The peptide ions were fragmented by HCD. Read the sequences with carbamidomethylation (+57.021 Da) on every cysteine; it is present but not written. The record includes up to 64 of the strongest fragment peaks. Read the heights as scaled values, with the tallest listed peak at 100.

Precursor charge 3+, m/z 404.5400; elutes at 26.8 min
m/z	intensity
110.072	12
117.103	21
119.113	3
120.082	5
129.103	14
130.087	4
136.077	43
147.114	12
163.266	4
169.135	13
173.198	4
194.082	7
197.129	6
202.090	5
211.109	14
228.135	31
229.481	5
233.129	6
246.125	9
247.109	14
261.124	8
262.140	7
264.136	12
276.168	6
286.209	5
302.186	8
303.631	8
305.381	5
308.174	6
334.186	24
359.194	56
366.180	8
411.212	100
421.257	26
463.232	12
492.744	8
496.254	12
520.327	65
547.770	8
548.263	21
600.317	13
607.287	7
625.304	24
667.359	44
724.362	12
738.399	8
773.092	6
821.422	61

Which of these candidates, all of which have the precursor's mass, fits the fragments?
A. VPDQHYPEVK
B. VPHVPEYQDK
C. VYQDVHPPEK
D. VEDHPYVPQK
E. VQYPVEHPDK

Select E (VQYPVEHPDK). Count the b and y ions that match: 2 for A, 4 for B, 3 for C, 1 for D and 10 for E.

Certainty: confident
Annotation:
147.114,y1
262.140,y2
359.194,y3
496.254,y4
625.304,y5
724.362,y6
821.422,y7
411.212,y7^2+
492.744,y8^2+
228.135,b2
129.103,y1-H2O
130.087,y1-NH3
607.287,y5-H2O
547.770,y9-H2O^2+
548.263,y9-NH3^2+
211.109,b2-NH3
169.135,internal PV-CO
197.129,internal PV
233.129,internal YP-CO
261.124,internal YP
366.180,internal VEH
463.232,internal PVEH
110.072,H immonium
136.077,Y immonium